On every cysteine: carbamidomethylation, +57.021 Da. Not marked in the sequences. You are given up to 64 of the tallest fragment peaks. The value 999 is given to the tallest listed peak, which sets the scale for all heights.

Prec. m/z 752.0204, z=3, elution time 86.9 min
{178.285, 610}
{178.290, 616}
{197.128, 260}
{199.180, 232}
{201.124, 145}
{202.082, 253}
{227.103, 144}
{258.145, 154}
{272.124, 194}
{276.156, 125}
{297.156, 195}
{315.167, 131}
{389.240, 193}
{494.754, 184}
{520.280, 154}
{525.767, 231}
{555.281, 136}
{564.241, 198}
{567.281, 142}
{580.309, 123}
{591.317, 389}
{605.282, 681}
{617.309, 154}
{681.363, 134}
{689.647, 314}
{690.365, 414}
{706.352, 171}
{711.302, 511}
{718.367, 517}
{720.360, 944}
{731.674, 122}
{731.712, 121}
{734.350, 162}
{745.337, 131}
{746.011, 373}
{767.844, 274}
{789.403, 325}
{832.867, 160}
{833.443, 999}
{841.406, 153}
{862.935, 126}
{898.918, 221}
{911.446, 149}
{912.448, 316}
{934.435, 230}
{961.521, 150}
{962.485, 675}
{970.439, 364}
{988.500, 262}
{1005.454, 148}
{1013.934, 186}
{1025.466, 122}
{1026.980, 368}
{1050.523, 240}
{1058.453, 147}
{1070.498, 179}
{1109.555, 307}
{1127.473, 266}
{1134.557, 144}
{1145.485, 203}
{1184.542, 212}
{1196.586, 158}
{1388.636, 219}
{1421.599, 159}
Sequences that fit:
* NSIENHFDTSFELEAMLEK (confidence 99%)
Monoisotopic mass: 2253.0260 Da
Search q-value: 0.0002
Precursor neutral mass: 2253.039 Da
Stretches of unproven order: E4-T9, E18-K19
Identified fragments: 833.443 is y7; 720.360 is y6; 962.485 is y8; 711.302 is b12++; 591.317 is y5; 746.011 is precursor-H2O+++; 1026.980 is y17++; 970.439 is y16++; 1109.555 is y9; 767.844 is b13++; 1127.473 is b10-H2O; 202.082 is b2; 1145.485 is b10; 564.241 is b10-H2O++; 297.156 is b3-H2O; 389.240 is y3; 1070.498 is y18++; 1421.599 is b12; 1196.586 is y10; 520.280 is y4; 258.145 is y2-H2O; 1058.453 is b9; 201.124 is int SI; 555.281 is y9++; 315.167 is b3; 276.156 is y2

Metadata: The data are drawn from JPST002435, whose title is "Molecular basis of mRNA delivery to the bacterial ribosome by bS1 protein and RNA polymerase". The sample analysed here came from Escherichia coli. Cleavage enzyme: trypsin. Mass spectrometer Orbitrap Fusion Lumos, fragmentation HCD.